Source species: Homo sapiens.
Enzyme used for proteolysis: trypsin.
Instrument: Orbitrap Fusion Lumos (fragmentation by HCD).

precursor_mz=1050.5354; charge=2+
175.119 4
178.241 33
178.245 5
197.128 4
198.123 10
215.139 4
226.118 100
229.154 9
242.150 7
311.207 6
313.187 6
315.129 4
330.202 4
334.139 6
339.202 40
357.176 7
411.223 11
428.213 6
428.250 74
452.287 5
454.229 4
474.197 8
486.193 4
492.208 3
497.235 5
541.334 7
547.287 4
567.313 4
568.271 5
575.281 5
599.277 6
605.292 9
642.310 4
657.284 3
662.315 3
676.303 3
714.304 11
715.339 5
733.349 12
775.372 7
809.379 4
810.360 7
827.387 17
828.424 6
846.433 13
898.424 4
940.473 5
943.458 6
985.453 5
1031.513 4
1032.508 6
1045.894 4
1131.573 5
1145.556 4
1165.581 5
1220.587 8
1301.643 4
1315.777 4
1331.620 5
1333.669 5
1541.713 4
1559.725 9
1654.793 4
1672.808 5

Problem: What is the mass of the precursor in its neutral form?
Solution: Applying (m/z − 1.00728) × 2 yields 2099.056 Da.

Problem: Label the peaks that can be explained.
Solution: 242.15 = b2+; 313.19 = y3-H2O+; 315.13 = internal QDA; 334.14 = internal DAF; 339.20 = internal LPQ; 357.18 = b3+; 411.22 = y4-NH3+; 428.21 = b4+; 428.25 = y4+; 452.29 = internal LPQI; 454.23 = internal DLPQ; 541.33 = y5+; 547.29 = a5+; 575.28 = b5+; 662.32 = b6+; 715.34 = b7-H2O+; 733.35 = b7+; 828.42 = b8-H2O+; 846.43 = b8+; 1031.51 = b10+; 1145.56 = b11+; 1331.62 = b13+; 1541.71 = b15-H2O+; 1559.73 = b15+; 1654.79 = b16-H2O+; 1672.81 = b16+

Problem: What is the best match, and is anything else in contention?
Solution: LQDAFSAIGQNADLDLPQIA
P(correct): 0.99
Close rivals: none found

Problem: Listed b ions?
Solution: b2, b3, b4, b5, b6, b7, b8, b10, b11, b13, b15 and b16.

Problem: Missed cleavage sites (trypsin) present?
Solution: No, none.